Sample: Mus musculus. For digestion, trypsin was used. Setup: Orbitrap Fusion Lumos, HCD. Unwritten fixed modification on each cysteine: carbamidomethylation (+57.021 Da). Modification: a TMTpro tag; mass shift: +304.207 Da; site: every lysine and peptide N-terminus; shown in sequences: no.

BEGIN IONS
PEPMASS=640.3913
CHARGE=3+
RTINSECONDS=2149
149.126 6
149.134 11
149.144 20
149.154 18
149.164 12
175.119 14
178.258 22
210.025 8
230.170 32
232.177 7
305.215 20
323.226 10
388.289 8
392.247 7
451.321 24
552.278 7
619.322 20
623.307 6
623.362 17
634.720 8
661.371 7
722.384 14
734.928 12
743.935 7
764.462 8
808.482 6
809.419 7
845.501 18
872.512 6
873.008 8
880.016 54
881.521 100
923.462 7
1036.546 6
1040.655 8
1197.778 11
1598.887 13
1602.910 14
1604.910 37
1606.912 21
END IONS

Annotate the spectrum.
y1 at 451.32, y5 at 1197.78, y8++ at 764.46, b1 at 392.25, b2 at 552.28, b4 at 722.38, b5 at 809.42, b6 at 923.46, b7 at 1036.55, b8++ at 734.93, prec-NH3+++ at 634.72, whole tag at 305.22

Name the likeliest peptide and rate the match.
SCAVSNLKK, firm

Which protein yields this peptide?
Mitochondrial 10-formyltetrahydrofolate dehydrogenase (Aldh1l2, Q8K009), residues 682 to 690.

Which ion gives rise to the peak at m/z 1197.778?
Identity of m/z 1197.778: y5 - the last 5 residues (SNLKK), charge 1+.

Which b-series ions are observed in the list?
b1, b2, b4, b5, b6, b7 and b8.

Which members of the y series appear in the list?
y1, y5 and y8.